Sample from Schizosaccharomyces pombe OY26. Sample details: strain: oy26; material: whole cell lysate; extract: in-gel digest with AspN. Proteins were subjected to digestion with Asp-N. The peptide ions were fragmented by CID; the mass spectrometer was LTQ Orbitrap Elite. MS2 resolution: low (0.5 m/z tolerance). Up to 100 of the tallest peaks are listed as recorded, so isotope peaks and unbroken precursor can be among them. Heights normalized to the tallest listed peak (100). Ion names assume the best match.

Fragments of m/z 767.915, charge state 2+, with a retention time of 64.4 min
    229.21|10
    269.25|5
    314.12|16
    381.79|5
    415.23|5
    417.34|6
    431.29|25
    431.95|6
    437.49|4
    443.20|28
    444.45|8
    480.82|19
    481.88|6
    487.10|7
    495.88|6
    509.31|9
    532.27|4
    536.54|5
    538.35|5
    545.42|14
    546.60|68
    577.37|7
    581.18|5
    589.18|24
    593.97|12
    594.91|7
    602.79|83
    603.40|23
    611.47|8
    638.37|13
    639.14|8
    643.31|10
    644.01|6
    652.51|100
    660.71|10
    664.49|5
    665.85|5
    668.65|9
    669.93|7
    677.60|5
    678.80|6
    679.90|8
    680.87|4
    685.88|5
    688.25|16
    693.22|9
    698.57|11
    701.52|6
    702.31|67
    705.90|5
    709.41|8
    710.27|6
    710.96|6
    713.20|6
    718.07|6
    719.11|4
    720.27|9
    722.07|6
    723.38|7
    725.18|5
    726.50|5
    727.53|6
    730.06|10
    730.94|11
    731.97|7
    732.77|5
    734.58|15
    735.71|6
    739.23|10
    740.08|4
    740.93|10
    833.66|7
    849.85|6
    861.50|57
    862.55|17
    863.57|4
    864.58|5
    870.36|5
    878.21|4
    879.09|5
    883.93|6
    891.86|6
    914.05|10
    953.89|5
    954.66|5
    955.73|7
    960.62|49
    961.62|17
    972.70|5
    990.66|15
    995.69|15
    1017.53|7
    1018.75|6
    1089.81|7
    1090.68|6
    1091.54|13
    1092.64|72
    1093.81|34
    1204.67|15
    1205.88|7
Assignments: y5 at 444.45; y8 at 709.41; y11 at 995.69; y12 at 1092.64; y13²⁺ at 611.47; b3 at 314.12; b4 at 443.20; b10 at 954.66; b11 at 1091.54; b12 at 1204.67; a4 at 415.23; b11²⁺ or y12²⁺ at 546.60; y7 or b13²⁺ at 652.51; y12 13C at 1093.81
Peptide: DVVEPSAKGAHLVVGG (confidence 99%)
Elemental formula: C67H111N19O22
Theoretical neutral mass: 1533.8151 Da
Intensity explained: 30%
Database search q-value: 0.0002
Organism: Schizosaccharomyces pombe
Observed mass: 1533.815 Da